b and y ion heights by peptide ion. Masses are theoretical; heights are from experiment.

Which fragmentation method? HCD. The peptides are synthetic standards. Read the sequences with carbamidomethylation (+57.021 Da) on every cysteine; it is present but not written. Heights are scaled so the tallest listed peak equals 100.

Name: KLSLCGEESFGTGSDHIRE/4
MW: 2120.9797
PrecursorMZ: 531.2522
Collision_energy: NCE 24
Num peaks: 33
148.060 23 y1
242.186 6 b2
301.670 2 b5++
304.162 3 y2
329.218 5 b3
330.181 2 b6++
373.512 11 y10+++
394.702 7 b7++
402.523 5 y11+++
407.196 12 y7++
442.302 15 b4
445.537 2 y12+++
457.720 14 y8++
459.223 7 b8++
486.231 100 y9++
502.740 9 b9++
554.305 3 y4
559.765 50 y10++
560.902 6 y15+++
602.333 14 b5
603.281 68 y11++
604.784 2 b11++
659.354 12 b6
667.802 38 y12++
669.331 2 y5
732.323 2 y13++
756.363 2 y6
760.834 15 y14++
788.397 19 b7
813.385 6 y7
917.440 10 b8
971.454 3 y9
1004.472 8 b9

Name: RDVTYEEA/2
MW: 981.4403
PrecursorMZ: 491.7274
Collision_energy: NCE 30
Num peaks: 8
219.098 8 y2
272.135 3 b2
371.204 6 b3
382.682 2 b6++
472.251 32 b4
635.315 61 b5
764.357 100 b6
893.400 24 b7

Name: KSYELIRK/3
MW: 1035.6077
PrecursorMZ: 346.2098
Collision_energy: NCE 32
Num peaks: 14
147.113 9 y1
208.653 3 y3++
216.134 4 b2
265.195 8 y4++
303.214 40 y2
379.198 7 b3
411.248 8 y6++
416.298 73 y3
445.758 4 b7++
454.764 6 y7++
508.240 4 b4
529.382 75 y4
658.425 100 y5
821.488 6 y6

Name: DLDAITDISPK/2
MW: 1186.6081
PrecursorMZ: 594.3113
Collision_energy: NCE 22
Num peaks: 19
147.113 3 y1
229.118 55 b2
244.166 13 y2
331.198 24 y3
344.145 52 b3
415.182 64 b4
444.282 7 y4
480.256 5 y9++
528.266 26 b5
536.798 2 y10++
559.309 13 y5
629.314 6 b6
660.356 100 y6
744.341 5 b7
773.440 55 y7
844.477 35 y8
857.425 6 b8
944.457 4 b9
959.504 82 y9

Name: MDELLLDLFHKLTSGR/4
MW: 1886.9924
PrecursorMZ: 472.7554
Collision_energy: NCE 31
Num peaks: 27
175.119 9 y1
232.140 3 y2
247.075 24 b2
319.172 10 y3
331.203 3 y6++
353.542 4 y9+++
376.117 35 b3
391.884 4 y10+++
399.733 60 y7++
420.220 27 y4
429.579 5 y11+++
467.273 2 y12+++
473.267 89 y8++
489.201 26 b4
529.809 34 y9++
533.304 49 y5
587.322 100 y10++
602.285 10 b5
643.864 94 y11++
661.399 53 y6
700.406 58 y12++
756.948 20 y13++
798.458 28 y7
830.396 2 b7
945.526 10 y8
1058.611 2 y9
1173.637 2 y10

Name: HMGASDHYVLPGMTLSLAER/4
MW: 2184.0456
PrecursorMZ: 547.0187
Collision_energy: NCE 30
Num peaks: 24
175.119 10 y1
269.107 8 b2
304.162 6 y2
344.703 2 y6++
368.645 7 b7++
375.199 32 y3
450.177 21 b8++
488.283 24 y4
499.711 32 b9++
499.892 4 b14+++
537.784 1 y10++
556.253 46 b10++
575.315 100 y5
599.224 5 b6
604.779 4 b11++
633.290 43 b12++
688.399 25 y6
698.810 10 b13++
736.283 5 b7
749.334 7 b14++
789.446 16 y7
899.346 2 b8
998.415 9 b9
1111.499 28 b10

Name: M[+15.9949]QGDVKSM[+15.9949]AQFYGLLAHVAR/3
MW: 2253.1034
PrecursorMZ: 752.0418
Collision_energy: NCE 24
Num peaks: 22
276.101 33 b2
448.150 17 b4
482.283 50 y4
500.290 17 y9++
547.218 17 b5
553.320 83 y5
554.742 50 b10++
573.825 17 y10++
628.276 67 b11++
666.405 50 y6
709.808 33 b12++
738.318 33 b13++
779.489 33 y7
790.406 33 y14++
794.860 50 b14++
836.510 100 y8
851.402 17 b15++
854.454 17 y15++
903.988 33 y16++
990.012 83 y18++
999.573 83 y9
1146.642 33 y10